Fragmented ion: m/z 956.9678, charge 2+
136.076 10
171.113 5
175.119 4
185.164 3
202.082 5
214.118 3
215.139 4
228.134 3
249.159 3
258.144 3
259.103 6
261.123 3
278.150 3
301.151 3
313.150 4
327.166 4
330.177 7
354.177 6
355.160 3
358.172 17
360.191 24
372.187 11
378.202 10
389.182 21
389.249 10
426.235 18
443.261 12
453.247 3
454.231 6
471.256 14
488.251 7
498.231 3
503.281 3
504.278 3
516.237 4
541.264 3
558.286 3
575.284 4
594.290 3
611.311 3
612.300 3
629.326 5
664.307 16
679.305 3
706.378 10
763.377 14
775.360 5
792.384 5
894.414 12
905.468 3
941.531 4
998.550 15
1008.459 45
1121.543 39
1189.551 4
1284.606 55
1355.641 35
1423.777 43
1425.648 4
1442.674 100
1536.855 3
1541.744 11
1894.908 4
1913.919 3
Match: IGSNVSAYINMVC[+57.0215]DTLR
Reliability: very high, 99%
Calculated monoisotopic mass: 1911.9183 Da
Precursor mass error: +1.5 ppm
Share of listed intensity explained: 70%
Bonds covered: 14 of 16
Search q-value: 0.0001
Protein: Phragmoplastin DRP1C (DRP1C, Q8LF21)
Position in protein: 526-542
Taxon: Arabidopsis thaliana
Precursor neutral mass: 1911.921 Da
Order not fixed by the main ion series: I1-G2, T15-L16
Fragment assignments:
- imm(Y), 136.076
- b2, 171.113
- y1, 175.119
- SN internal, 202.082
- NV internal, 214.118
- TL internal, 215.139
- IN internal, 228.134
- b3, 258.144
- GSN internal, 259.103
- SNV internal, 301.151
- b4-H2O, 354.177
- b4-NH3, 355.160
- GSNV internal, 358.172
- b4, 372.187
- y3, 389.249
- a5, 443.261
- b5-H2O, 453.247
- b5-NH3, 454.231
- b5, 471.256
- y4, 504.278
- b6-NH3, 541.264
- b6, 558.286
- b7-H2O, 611.311
- b7-NH3, 612.300
- b7, 629.326
- y5, 664.307
- y6, 763.377
- b8-NH3, 775.360
- b8, 792.384
- y7, 894.414
- b9, 905.468
- y8, 1008.459
- y9, 1121.543
- y10, 1284.606
- y11, 1355.641
- y12-NH3, 1425.648
- y12, 1442.674
- y13, 1541.744

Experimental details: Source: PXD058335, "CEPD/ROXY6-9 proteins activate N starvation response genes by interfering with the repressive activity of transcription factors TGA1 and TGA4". The sample originates from Arabidopsis thaliana. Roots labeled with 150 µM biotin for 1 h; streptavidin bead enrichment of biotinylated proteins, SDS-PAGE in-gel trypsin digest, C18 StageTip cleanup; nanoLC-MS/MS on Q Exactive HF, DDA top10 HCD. Recorded for this sample: strain: Col-0; material: root; treatment: biotin 150 µM, 1 h; extract: streptavidin pull-down of biotinylated proteins. Digestion: trypsin. Recorded on Q Exactive HF. Fragments with a clear isotope pattern were recalculated as singly charged ions.